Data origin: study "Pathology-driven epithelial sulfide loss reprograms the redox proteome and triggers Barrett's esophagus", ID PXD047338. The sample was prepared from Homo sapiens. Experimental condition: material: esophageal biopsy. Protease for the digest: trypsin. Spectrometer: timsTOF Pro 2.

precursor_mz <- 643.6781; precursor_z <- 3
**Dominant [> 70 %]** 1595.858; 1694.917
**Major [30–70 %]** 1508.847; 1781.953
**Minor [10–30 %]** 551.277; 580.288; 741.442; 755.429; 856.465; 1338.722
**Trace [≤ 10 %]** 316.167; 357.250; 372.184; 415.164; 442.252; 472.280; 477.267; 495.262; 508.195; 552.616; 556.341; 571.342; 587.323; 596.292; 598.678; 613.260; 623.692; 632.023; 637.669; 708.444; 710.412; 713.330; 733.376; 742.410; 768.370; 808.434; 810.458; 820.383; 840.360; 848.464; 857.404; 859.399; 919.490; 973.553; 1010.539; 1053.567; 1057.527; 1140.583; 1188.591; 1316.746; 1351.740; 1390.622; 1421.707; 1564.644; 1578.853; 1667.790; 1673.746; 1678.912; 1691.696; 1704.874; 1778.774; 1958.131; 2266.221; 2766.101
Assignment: FSVSGLKAEGPDVAVDLPK [0.99]
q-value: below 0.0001; Neutral mass: 1928.012 Da
Peaks accounted for: 1595.858 y16; 1694.917 y17; 1508.847 y15; 1781.953 y18; 1338.722 y13; 741.442 y7; 856.465 y8; 357.250 y3; 316.167 b3-H2O; 477.267 y9(2+); 1188.591 b12; 571.342 y5; 1578.853 y16-NH3; 1010.539 y10; 472.280 y4; 637.669 p-H2O(3+); 919.490 b9